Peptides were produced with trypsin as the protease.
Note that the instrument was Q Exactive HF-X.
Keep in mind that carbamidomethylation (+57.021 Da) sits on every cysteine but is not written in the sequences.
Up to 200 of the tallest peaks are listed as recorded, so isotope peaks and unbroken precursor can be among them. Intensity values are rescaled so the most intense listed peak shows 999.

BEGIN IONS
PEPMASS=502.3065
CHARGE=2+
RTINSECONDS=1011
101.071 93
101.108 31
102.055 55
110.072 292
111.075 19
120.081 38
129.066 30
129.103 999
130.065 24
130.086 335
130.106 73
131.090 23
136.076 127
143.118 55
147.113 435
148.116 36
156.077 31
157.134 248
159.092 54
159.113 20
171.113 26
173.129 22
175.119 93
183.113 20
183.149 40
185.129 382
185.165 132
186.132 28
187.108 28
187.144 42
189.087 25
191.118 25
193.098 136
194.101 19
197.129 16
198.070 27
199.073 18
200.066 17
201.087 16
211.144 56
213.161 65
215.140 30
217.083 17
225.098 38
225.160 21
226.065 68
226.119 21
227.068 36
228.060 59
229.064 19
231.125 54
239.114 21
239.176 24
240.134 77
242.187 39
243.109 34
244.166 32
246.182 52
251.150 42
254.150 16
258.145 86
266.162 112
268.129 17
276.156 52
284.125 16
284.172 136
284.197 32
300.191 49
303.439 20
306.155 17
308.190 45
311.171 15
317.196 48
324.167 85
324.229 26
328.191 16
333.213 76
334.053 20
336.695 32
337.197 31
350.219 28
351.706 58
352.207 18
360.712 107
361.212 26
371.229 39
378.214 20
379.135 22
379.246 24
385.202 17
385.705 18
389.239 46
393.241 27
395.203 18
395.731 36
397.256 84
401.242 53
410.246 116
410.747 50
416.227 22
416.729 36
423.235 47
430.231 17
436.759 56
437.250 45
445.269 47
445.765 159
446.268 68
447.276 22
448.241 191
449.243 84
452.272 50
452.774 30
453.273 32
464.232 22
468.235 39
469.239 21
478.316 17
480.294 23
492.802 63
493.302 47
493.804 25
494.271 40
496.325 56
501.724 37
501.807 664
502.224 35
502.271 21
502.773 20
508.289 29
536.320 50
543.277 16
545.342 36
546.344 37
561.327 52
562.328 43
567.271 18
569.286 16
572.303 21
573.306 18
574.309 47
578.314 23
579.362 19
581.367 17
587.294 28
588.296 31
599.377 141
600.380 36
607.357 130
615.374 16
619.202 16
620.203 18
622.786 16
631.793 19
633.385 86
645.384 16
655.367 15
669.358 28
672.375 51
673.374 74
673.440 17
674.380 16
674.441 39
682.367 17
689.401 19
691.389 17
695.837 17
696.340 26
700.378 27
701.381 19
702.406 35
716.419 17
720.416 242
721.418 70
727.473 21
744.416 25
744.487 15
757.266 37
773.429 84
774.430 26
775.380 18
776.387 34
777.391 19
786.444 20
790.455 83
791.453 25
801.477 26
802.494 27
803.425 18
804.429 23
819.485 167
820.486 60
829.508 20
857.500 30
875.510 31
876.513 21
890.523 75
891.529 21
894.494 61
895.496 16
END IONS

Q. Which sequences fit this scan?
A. LAVSHVIHK
Certainty: 99%
Other possibilities: none in contention

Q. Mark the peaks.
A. Imm-K = 101.108, Imm-H = 110.072, Imm-H isotope = 111.075, y1-H2O = 129.103, y1-NH3 = 130.086, y1-H2O isotope = 130.106, y1-NH3 isotope = 131.090, internal AV-CO = 143.118, y1 = 147.113, y1 isotope = 148.116, a2 = 157.134, internal VS-CO = 159.113, internal AV = 171.113, b2 = 185.129, internal VI-CO = 185.165, b2 isotope = 186.132, internal VS = 187.108, internal VI = 213.161, internal SH = 225.098, internal AVS-H2O = 240.134, internal IH = 251.150, internal AVS = 258.145, y2-H2O = 266.162, y2 = 284.172, b3 = 284.197, internal VSH-H2O = 306.155, y5++ = 317.196, internal VSH = 324.167, internal HVI = 350.219, y6-H2O++ = 351.706, y6-H2O++ isotope = 352.207, y6++ = 360.712, y6++ isotope = 361.212, b4 = 371.229, y3-H2O = 379.246, internal AVSH = 395.203, y3 = 397.256, y7-H2O++ = 401.242, y7++ = 410.246, y7++ isotope = 410.747, internal VSHV = 423.235, y8-H2O++ = 436.759, y8-NH3++ = 437.250, y8++ = 445.765, y8++ isotope = 446.268, y4-H2O = 478.316, a5 = 480.294, y4 = 496.325, b5 = 508.289, a6 = 579.362, b6 = 607.357, y5 = 633.385, y6-H2O = 702.406, y6 = 720.416, y6 isotope = 721.418, y7-H2O = 801.477, y7 = 819.485, y7 isotope = 820.486, a8 = 829.508, b8 = 857.500, y8 = 890.523, y8 isotope = 891.529
Likely interfering peptide: GYKHTLNQIDSVK, 3+, precursor 501.60. Ions: y2 = 246.182, y3 = 333.213, y4 = 448.241, y5 = 561.327, b5 = 587.294, b6 = 700.378, y7 = 803.425